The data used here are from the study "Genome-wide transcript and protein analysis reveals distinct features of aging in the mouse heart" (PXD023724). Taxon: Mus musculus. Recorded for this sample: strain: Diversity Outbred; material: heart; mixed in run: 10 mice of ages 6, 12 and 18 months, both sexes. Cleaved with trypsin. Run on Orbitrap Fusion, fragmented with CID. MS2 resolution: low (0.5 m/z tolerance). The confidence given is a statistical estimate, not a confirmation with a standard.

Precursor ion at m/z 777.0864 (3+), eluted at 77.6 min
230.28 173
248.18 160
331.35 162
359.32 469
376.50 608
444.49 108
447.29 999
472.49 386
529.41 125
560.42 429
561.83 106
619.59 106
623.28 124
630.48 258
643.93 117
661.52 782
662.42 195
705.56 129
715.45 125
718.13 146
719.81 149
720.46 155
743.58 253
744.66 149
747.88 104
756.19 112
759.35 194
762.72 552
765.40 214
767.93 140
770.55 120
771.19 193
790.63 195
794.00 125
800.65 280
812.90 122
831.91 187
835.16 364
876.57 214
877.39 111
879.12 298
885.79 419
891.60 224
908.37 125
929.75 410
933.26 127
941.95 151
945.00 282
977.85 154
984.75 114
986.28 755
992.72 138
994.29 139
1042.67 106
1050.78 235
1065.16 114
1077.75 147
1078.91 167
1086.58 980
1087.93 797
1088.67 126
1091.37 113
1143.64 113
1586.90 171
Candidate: (+229.16)-EITGIGPSTTTETETIAK(+229.16) with a sodium ion in place of a proton (+21.982 Da); the site is not settled
Confidence in the match: 0.90
Protein match: Vacuolar protein sorting-associated protein 26A (Vps26a, P40336); Location: 215-232; Measured neutral mass: 2328.237 Da
Explained peaks:
- 331.35: a1 or y4 2+
- 359.32: b1
- 376.50: y1
- 444.49: a2
- 447.29: y2
- 472.49: b2
- 560.42: y3
- 623.28: y9 2+
- 630.48: b4
- 661.52: y4
- 662.42: y4 isotope
- 743.58: b5
- 744.66: b5 isotope
- 765.40: y12 2+
- 770.55: b13 2+
- 790.63: y5
- 794.00: y13 2+
- 800.65: b6
- 835.16: b14 2+
- 876.57: b15-H2O 2+
- 879.12: y15 2+
- 885.79: b15 2+
- 891.60: y6
- 929.75: y16 2+
- 933.26: b16-H2O 2+
- 941.95: b16 2+
- 977.85: b17 2+
- 984.75: b8
- 986.28: y17 2+
- 1042.67: y7
- 1143.64: y8
- 1586.90: y13